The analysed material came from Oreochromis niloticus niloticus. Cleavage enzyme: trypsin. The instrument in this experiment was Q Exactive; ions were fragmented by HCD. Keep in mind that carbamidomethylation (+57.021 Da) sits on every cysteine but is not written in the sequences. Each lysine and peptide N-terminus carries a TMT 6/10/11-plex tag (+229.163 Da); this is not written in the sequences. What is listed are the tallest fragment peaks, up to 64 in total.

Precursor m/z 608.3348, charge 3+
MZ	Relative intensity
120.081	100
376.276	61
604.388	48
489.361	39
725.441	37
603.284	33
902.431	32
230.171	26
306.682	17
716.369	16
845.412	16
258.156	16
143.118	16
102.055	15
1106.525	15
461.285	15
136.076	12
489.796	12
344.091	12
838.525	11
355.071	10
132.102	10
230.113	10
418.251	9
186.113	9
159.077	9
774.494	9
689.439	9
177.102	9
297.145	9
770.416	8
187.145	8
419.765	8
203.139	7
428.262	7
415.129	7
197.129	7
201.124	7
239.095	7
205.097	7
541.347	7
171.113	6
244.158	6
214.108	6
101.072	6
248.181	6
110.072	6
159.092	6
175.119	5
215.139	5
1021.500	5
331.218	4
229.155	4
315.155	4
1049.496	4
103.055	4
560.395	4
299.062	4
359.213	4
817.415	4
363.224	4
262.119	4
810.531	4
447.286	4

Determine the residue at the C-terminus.
Lysine, symbol K.

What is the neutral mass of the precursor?
Neutral mass: 1821.983 Da; formula: (m/z − 1.00728) × 3.

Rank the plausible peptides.
EEDLEGFGIDIK, near certain, 99%

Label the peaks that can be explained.
102.055 immonium E, 120.081 immonium F, 143.118 int(GI-CO), 171.113 int(GI), 177.102 int(GF-CO), 205.097 int(GF), 230.171 cleaved tag, 262.119 int(GFG), 331.218 a1, 359.213 b1, 376.276 y1, 461.285 y6 2+, 489.361 y2, 489.796 y7 2+, 603.284 b3, 604.388 y3, 716.369 b4, 774.494 y5, 817.415 a5, 845.412 b5, 902.431 b6, 1021.500 a7, 1049.496 b7, 1106.525 b8

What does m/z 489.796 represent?
m/z: 489.796 | Ion: y7 2+ | Description: the last 7 residues (GFGIDIK), charge 2+